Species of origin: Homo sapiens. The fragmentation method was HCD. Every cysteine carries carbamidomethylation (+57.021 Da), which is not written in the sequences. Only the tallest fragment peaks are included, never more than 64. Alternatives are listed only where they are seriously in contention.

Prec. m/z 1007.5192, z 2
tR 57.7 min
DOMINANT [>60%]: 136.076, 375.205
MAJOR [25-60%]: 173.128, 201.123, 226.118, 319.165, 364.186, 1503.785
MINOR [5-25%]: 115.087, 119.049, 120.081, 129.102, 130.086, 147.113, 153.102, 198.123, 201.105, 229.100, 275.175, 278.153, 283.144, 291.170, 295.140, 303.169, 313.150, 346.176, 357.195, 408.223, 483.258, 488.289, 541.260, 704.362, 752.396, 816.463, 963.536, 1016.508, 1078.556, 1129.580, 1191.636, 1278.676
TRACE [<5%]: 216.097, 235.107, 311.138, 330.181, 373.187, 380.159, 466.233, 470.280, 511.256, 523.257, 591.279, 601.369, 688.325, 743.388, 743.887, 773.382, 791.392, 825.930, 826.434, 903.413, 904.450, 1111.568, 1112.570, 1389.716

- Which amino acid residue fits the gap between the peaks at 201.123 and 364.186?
  The residue mass of tyrosine (Y) is 163.063, which matches the gap of 163.063.

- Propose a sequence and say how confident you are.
  1) SLYFPQSLDFSQILPMK (confident)

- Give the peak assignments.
    136.076 Y immonium
  375.205 y3
  364.186 b3
  201.123 b2
  173.128 a2
  1503.785 y13
  226.118 internal-PQ
  488.289 y4
  283.144 internal-YF-CO
  1278.676 y11
  147.113 y1
  541.260 internal-PQSLD
  1078.556 y9
  752.396 y13 2+
  278.153 y2
  963.536 y8
  201.105 internal-PM-CO
  229.100 internal-PM
  313.150 internal-PQS
  120.081 F immonium
  816.463 y7
  1191.636 y10
  295.140 internal-PQS-H2O
  129.102 y1-H2O
  130.086 y1-NH3
  346.176 b3-H2O
  198.123 internal-PQ-CO
  483.258 a4
  357.195 y3-H2O
  688.325 internal-PQSLDF
  601.369 y5
  1389.716 y12-NH3
  743.887 y13-NH3 2+
  470.280 y4-H2O
  511.256 b4
  311.138 internal-YF
  826.434 y14 2+ M+1
  235.107 internal-FS
  825.930 y14 2+
  373.187 internal-FPQ
  743.388 y13-H2O 2+
  216.097 internal-QS

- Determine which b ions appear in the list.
  b2, b3 and b4.

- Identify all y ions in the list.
  y1, y2, y3, y4, y5, y7, y8, y9, y10, y11, y13 and y14.